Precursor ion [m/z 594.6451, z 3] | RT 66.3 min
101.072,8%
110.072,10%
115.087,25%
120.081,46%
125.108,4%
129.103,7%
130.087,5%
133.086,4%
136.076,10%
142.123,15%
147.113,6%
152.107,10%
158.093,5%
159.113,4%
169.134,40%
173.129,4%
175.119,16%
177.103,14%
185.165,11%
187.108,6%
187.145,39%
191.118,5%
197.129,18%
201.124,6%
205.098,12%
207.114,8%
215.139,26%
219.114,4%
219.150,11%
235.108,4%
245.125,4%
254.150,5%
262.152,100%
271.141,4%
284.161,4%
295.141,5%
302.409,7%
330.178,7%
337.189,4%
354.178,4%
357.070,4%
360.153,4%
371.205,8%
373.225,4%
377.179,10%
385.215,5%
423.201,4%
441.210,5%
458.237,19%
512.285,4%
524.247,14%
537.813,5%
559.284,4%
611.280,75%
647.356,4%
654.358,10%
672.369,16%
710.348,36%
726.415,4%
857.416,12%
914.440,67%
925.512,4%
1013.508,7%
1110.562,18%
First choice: LTSK[+114.0429]QPVGFVSFDSR
Probability: 0.99
Modified residues: a diglycine remnant of ubiquitin on K4 | Formula: C79H124N22O25 | Explained intensity: 73% | Protein's organism: Homo sapiens | Order not fixed by the main ion series: L1-T2, S3-Q5
Fragment assignments:
- 175.119: y1
- 262.152: y2
- 377.179: y3
- 524.247: y4
- 611.280: y5
- 710.348: y6
- 857.416: y7
- 914.440: y8
- 1013.508: y9
- 1110.562: y10
- 215.139: b2
- 672.369: b5
- 385.215: b6²⁺
- 925.512: b8
- 158.093: y1-NH3
- 245.125: y2-NH3
- 360.153: y3-NH3
- 197.129: b2-H2O
- 284.161: b3-H2O
- 654.358: b5-H2O
- 187.145: a2
- 159.113: int. VS-CO
- 177.103: int. GF-CO
- 187.108: int. VS
- 205.098: int. GF
- 207.114: int. SF-CO
- 235.108: int. SF
- 254.150: int. PVG
- 330.178: int. SK[+114.0429]
- 371.205: int. K[+114.0429]Q
- 458.237: int. SK[+114.0429]Q
- 559.284: int. TSK[+114.0429]Q
- 101.072: Q immonium
- 120.081: F immonium

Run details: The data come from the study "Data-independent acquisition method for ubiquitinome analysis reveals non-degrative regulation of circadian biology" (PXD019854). Organism of origin: Homo sapiens. The sample: strain: U2OS; material: cells; treatment: MG132 (proteasome inhibitor); dose: 10 µM; time: 4 h; medium: DMEM with 10% fetal bovine serum; extract: diGly (K-ε-GG) antibody enrichment; fraction: pool P1. Enzyme: trypsin. Instrument: Q Exactive; fragmentation: HCD.